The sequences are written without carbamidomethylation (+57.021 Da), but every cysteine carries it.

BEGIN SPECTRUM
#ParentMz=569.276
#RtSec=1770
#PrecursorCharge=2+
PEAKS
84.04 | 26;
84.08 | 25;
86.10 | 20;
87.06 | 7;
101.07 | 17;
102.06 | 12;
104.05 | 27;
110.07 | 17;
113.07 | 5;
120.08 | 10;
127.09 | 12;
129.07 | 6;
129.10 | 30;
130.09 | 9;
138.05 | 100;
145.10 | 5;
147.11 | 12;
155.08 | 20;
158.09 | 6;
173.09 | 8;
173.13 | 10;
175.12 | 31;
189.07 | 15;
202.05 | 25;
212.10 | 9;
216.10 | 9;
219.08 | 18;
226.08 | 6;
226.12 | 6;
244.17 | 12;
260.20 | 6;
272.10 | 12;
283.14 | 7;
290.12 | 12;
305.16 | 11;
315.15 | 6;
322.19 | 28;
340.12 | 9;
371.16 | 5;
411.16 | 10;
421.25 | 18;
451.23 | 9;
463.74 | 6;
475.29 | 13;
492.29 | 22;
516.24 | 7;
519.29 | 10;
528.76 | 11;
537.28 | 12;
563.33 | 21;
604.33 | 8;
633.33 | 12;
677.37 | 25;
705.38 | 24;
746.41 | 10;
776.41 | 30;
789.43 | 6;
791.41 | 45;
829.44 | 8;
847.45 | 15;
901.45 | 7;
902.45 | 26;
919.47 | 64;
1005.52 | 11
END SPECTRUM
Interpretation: AM(ox)QNNAAVFR
Certainty: 99%
Competing matches: none
Modified residues: oxidation on M2; Molecular formula: C47H76N16O15S; Calculated mass: 1136.5397 Da; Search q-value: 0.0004
Interpreted peaks:
y(1)	175.12
y(2)	322.19
y(3)	421.25
y(4)	492.29
y(5)	563.33
y(6)	677.37
y(7)	791.41
y(8)	919.47
b(2)	219.08
y(1)-NH3	158.09
y(2)-NH3	305.16
y(8)-NH3	902.45
b(2)-CH4SO	155.08
b(3)-CH4SO	283.14
p-CH4SO²⁺	537.28
imm Q-NH3	84.04
imm N	87.06
imm Q	101.07
imm M	104.05
imm F	120.08
Looks chimeric with: MGTAATESQLK (2+), giving y(1) 147.11, b(2) 189.07, y(2) 260.20, b(3) 290.12, y(4) 475.29, y(5) 604.33, y(6) 705.38, y(7) 776.41, y(8) 847.45, y(10) 1005.52

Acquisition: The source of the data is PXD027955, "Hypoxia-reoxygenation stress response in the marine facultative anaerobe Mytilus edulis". Sample source (organism): Mytilus edulis. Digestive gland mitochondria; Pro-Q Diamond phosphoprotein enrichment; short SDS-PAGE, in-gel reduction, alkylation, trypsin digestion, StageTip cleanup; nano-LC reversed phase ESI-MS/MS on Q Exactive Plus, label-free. The sample: material: digestive gland mitochondria; extract: phosphoprotein enrichment; treatment: normoxic control. The digestion used trypsin.